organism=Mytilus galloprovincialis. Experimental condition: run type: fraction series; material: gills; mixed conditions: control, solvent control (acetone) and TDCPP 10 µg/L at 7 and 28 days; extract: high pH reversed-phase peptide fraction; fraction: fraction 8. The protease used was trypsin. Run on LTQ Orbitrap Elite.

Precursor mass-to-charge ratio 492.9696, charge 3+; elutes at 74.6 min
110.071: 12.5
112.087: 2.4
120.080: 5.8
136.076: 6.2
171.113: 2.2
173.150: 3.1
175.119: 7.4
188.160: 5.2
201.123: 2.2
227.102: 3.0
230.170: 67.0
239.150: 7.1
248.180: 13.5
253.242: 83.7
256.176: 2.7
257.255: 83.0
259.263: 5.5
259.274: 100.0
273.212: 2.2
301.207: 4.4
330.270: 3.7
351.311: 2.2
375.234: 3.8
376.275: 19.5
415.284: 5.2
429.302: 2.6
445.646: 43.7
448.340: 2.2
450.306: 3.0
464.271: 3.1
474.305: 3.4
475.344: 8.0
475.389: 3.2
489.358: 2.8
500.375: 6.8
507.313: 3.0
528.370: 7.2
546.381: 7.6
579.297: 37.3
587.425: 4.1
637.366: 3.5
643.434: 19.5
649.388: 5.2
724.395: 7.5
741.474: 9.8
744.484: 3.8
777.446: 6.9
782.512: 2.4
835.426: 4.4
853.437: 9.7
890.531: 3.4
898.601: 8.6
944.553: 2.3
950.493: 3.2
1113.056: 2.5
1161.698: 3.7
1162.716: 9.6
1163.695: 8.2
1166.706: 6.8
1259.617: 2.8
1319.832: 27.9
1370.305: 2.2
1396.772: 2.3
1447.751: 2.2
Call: (tmt)-AYDVRPAVK(tmt)
Confidence in the match: 99%
Modified residues: a TMT 6/10/11-plex tag on the N-terminus and a TMT 6/10/11-plex tag on K9 | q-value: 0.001 | Protein: NAD(P) transhydrogenase, mitochondrial (MGAL_10B079845, A0A8B6HSX3) | Residues: 244-252 | Protein's organism: Mytilus galloprovincialis | Neutral mass: 1475.887 Da | Residues the ladder does not order: V4-R5
Peak identities: imm(R-NH3) (112.087) | imm(Y) (136.076) | intact tag (230.170) | a1 (273.212) | b1 (301.207) | y1 (376.275) | b2 (464.271) | y2 (475.344) | y3-H2O (528.370) | y3 (546.381) | b3 (579.297) | y4 (643.434) | y5-NH3 (782.512) | y6 (898.601)